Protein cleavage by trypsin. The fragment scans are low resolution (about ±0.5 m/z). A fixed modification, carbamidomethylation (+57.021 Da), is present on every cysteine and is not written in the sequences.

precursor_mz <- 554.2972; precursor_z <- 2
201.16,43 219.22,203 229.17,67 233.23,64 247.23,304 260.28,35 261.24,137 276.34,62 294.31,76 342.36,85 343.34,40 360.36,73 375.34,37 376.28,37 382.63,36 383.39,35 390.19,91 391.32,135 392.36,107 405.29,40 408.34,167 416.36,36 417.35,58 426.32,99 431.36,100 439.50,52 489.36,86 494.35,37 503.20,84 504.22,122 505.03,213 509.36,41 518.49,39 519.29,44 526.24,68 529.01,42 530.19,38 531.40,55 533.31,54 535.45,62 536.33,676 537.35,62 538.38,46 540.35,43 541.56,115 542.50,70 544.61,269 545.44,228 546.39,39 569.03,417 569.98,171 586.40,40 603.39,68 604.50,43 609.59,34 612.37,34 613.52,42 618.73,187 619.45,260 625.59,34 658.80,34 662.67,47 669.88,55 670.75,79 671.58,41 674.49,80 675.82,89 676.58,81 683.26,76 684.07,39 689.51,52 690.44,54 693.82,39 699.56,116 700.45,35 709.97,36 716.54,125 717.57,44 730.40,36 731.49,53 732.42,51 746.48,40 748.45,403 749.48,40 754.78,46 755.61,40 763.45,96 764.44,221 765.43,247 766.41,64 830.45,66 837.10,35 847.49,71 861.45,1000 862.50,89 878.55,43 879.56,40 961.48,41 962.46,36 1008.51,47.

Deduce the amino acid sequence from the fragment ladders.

Taking the precursor at m/z 554.2972 with its charge of 2+, we get a neutral mass of 1106.580 Da.

y series read C-terminus first; origin at water plus a proton (19.018):
y2 261.24: +242.22 = possibly E + L/I, or K/Q + N (order not shown)
y? 619.45: +358.21 = a gap (residues unknown)
y? 748.45: +129.00 = E
y? 861.45: +113.00 = L/I
y? 1008.51: +147.06 = F
Delta mass, final y ion to intact peptide (MH+): 99.08 = V

b ions: N-terminus first, starting mass one proton (1.007):
b2 247.23: +246.22 = possibly D + M, or F + V, or M(+15.99) + V (order not shown)
b3 360.36: +113.13 = L/I
b4 489.36: +129.00 = E
b5 603.39: +114.03 = N
b6 716.54: +113.15 = L/I
b7 847.49: +130.95 = M
b8 961.48: +113.99 = N
Gap from the last b ion to MH+ - H2O: 128.10 = K/Q

Spectrum assigned to VFIENLMNK (calc. 1106.579 Da). Note that the steps do not separate L from I or K from Q.

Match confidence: 0.99
Labelled peaks: 219.22 = a2; 229.17 = b2-H2O; 247.23 = b2; 261.24 = y2; 342.36 = b3-H2O; 360.36 = b3; 431.36 = y7 2+; 489.36 = b4; 505.03 = y8 2+; 586.40 = b5-NH3; 603.39 = b5; 619.45 = y5; 699.56 = b6-NH3; 700.45 = b6-NH3 iso1; 716.54 = b6; 717.57 = b6 iso1; 730.40 = y6-H2O; 748.45 = y6; 749.48 = y6 iso1; 830.45 = b7-NH3; 847.49 = b7; 861.45 = y7; 862.50 = y7 iso1; 961.48 = b8; 1008.51 = y8